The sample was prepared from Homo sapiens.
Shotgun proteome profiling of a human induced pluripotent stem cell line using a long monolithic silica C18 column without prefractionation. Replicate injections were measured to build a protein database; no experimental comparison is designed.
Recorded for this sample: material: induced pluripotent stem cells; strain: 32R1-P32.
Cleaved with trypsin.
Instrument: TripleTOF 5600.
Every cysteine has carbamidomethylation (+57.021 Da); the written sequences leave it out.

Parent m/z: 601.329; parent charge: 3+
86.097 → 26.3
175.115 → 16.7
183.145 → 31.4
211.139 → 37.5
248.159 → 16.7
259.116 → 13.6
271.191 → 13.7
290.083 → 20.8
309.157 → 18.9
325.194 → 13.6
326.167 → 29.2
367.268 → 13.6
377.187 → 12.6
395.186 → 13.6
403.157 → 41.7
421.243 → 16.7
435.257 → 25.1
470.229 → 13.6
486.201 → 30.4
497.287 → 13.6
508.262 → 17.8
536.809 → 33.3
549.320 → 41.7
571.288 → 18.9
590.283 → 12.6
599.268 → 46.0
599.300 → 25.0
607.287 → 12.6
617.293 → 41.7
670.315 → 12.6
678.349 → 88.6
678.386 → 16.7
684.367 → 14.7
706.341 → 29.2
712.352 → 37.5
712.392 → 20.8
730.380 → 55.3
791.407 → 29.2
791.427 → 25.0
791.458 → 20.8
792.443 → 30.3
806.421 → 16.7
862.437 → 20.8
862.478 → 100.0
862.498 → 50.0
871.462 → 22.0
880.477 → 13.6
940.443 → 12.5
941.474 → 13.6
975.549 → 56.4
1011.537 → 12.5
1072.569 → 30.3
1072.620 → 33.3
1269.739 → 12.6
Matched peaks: 862.478 (y7+), 678.349 (y5+), 975.549 (y8+), 730.380 (b6+), 403.157 (b3+), 549.320 (y4+), 617.293 (b5+), 712.352 (b6-H2O+), 536.809 (y9++), 1072.620 (y9+), 86.097 (immonium L/I), 791.427 (y6+), 175.115 (y1+), 1269.739 (y11-NH3+), 1011.537 (b9+)
Interpretation: LCELTIPLAIENFLR, confident
Cleavages seen: 9 of 14 | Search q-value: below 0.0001 | Species: Homo sapiens | Observed mass: 1800.965 Da